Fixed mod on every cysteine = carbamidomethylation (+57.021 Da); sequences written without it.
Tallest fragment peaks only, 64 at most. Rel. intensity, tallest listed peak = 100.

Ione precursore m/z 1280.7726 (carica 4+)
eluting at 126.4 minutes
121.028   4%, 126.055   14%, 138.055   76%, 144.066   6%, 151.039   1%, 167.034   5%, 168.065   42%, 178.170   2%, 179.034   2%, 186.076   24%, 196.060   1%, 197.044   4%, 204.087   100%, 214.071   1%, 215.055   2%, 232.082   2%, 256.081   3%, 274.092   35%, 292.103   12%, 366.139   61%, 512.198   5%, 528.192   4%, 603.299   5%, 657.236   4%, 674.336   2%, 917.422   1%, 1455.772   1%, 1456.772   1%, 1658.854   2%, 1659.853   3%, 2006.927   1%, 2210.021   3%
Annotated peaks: no assignments
Top candidate: not identified
Precursor neutral mass: 5119.061 Da

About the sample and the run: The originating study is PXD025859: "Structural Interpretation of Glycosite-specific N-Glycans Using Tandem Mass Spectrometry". The sample: organism: Mus musculus; material: brain; treatment: untreated; extract: C18 desalting, MAX then HILIC glycopeptide enrichment. Digestion was done with trypsin. Fragment spectra were generated by HCD and measured on Orbitrap Fusion Lumos.